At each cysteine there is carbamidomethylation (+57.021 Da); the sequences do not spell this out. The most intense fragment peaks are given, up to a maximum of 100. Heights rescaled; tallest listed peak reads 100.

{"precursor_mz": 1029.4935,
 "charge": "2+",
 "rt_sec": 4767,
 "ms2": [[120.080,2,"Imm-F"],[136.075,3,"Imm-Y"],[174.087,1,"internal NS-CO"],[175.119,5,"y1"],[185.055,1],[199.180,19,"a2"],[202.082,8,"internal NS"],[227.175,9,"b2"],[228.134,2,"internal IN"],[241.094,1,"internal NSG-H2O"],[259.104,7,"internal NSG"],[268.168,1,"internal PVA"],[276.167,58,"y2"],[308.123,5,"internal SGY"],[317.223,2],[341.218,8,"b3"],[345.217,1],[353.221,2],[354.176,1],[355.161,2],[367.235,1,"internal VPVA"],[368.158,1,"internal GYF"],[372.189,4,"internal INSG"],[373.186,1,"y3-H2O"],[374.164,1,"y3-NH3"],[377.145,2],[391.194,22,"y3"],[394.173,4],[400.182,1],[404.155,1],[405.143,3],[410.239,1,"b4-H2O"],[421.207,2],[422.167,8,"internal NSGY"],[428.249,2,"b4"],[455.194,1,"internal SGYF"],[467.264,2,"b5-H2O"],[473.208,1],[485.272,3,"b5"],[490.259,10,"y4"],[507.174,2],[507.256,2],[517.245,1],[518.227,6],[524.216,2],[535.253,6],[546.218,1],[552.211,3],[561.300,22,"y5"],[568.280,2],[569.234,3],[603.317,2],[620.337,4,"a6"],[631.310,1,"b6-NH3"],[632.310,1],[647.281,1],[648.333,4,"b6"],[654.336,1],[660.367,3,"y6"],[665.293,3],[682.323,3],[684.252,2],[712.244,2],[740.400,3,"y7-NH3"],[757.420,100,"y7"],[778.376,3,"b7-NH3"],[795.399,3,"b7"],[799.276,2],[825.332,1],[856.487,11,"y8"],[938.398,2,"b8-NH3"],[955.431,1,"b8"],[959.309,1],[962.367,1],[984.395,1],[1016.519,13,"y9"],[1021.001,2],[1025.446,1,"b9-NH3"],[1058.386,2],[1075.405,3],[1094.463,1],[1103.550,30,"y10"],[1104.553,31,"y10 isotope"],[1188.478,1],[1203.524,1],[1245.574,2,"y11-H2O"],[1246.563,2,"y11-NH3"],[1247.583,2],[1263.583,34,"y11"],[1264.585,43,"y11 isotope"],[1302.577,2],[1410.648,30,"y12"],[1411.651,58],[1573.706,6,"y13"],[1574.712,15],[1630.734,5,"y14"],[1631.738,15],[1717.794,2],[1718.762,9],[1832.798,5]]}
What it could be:
  IINSGYFCSCVPVAVDTR 99%
Monoisotopic mass: 2056.9710 Da | Mass error: +0.7 ppm | Backbone bonds with an ion: 16 of 17 | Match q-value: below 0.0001 | Organism: Pisum sativum | Precursor neutral mass: 2056.972 Da | Order not fixed by the main ion series: none

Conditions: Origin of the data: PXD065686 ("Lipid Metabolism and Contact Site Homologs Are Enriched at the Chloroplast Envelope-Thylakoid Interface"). Organism: Lathyrus oleraceus. Sample conditions: material: chloroplast membrane fraction; extract: sucrose gradient membrane fraction, in-gel tryptic digest. Proteins were cut into peptides with trypsin. MS/MS acquired on Orbitrap Eclipse.